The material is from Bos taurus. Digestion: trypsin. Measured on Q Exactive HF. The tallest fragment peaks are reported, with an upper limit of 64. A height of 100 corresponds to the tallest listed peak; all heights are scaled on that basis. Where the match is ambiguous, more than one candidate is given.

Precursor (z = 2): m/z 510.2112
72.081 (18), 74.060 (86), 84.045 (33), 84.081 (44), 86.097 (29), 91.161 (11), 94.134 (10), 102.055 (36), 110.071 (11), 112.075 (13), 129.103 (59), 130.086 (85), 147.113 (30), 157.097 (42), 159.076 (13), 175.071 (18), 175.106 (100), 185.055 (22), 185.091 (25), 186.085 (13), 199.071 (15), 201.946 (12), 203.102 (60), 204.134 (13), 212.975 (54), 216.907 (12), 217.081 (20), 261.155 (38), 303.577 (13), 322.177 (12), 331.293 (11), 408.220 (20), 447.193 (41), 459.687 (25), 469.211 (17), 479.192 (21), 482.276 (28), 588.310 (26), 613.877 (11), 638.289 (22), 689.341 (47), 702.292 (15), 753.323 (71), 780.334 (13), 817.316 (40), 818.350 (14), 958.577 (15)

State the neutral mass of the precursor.
1018.408 Da, found by subtracting 1.00728 from the m/z and multiplying the difference by 2.

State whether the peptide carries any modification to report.
Modified: yes (oxidation on M4 and oxidation on M5).

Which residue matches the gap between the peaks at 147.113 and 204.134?
The spacing comes out at 57.021. That corresponds to glycine (G), residue mass 57.021.

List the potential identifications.
TTDM[Oxidation]M[Oxidation]FGGK (0.99)

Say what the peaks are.
74.060 a(1); 84.081 imm(K-NH3); 129.103 y(1)-H2O; 130.086 y(1)-NH3; 147.113 y(1); 175.106 a(2); 185.091 b(2)-H2O; 203.102 b(2); 204.134 y(2); 261.155 y(3); 408.220 y(4); 459.687 y(8)^2+; 702.292 y(6); 753.323 y(7)-CH4SO; 817.316 y(7)

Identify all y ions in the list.
y1, y2, y3, y4, y6, y7 and y8.

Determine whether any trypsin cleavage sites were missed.
It has none.